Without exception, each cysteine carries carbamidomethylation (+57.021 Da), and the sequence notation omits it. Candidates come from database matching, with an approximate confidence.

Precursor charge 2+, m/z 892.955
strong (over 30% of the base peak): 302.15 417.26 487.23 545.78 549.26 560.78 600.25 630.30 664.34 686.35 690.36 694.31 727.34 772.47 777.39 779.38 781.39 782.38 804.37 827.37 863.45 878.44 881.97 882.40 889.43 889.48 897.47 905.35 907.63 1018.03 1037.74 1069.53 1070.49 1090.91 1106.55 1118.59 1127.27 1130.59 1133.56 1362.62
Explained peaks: 772.47 y7 | 302.15 b2 | 487.23 b4 | 827.37 b7
Possible sequences:
- [Delta:H(2)C(2)]-FQANPDQWVASVQLR	40%
- something else	60%
Observed mass: 1783.895 Da

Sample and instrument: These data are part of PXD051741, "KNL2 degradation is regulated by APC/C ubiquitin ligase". organism=Arabidopsis thaliana. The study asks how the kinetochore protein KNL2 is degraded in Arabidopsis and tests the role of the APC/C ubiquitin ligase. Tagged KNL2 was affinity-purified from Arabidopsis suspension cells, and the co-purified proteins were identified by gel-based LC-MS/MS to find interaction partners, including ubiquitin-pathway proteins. Sample conditions: extract: IgG bead affinity purification, in-gel tryptic digest. The protein sample was treated with trypsin for digestion. Which instrument? maXis.